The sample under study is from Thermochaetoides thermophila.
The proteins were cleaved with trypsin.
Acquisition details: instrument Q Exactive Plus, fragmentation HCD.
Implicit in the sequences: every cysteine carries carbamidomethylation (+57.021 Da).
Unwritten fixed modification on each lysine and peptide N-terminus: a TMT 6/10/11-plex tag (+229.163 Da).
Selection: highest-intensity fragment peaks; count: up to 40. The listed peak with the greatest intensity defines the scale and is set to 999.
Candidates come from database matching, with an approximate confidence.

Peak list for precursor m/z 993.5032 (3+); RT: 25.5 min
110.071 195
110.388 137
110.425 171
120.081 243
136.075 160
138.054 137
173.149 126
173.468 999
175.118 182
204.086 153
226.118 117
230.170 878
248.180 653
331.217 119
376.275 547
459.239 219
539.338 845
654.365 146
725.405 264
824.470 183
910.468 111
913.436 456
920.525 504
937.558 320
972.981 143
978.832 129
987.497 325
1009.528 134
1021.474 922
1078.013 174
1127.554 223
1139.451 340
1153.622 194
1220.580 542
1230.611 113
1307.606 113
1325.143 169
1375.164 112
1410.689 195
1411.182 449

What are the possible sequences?
#1 TGMSCEEDLTKDTDIVADYK: 0.99

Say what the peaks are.
136.08 imm(Y) | 230.17 cleaved tag | 331.22 b(1) | 376.28 y(1) | 539.34 y(2) | 654.37 y(3) | 725.41 y(4) | 824.47 y(5) | 913.44 b(12)(2+) | 920.53 y(12)(2+) | 937.56 y(6) | 987.50 parent-H2O(3+) | 1021.47 b(14)(2+) | 1078.01 b(15)(2+) | 1127.55 b(16)(2+) | 1139.45 b(8) | 1153.62 y(8) | 1220.58 b(18)(2+) | 1230.61 y(17)(2+)

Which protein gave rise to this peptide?
Ceramide very long chain fatty acid hydroxylase (CTHT_0006950, G0RYJ8, Chaetomium thermophilum), residues 106 to 125.